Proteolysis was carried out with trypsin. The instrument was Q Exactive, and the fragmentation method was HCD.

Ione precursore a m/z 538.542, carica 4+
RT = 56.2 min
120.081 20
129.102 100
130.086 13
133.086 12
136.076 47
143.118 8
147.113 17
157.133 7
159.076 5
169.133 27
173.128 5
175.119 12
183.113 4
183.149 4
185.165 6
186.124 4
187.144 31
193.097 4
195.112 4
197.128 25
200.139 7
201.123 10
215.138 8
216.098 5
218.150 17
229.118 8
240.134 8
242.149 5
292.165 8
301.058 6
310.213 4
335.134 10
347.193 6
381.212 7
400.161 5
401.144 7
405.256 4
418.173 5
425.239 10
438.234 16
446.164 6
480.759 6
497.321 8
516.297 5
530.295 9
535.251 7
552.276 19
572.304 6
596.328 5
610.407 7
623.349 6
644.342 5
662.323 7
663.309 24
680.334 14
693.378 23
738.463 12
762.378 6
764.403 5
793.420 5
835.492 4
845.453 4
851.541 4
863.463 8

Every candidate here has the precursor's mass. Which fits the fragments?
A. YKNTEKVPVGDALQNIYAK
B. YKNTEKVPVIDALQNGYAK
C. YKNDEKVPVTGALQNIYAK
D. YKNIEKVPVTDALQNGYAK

Candidate B: YKNTEKVPVIDALQNGYAK. Matching the b and y ions to the spectrum gives 10 for A, 12 for B, 5 for C and 9 for D.

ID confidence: very high
Fragment ions: 129.10 (y1-18); 130.09 (y1-17); 136.08 (imm(Y)); 147.11 (y1); 200.14 (y2-18); 201.12 (y2-17); 218.15 (y2); 292.17 (b2); 310.21 (int. PVI); 335.13 (int. NGY); 381.21 (y3); 425.24 (int. PVID); 438.23 (y4); 480.76 (b8^2); 530.30 (b9^2); 535.25 (y5-17); 552.28 (y5); 596.33 (y11^2); 663.31 (y6-17); 680.33 (y6); 793.42 (y7); 845.45 (b7-18); 863.46 (b7)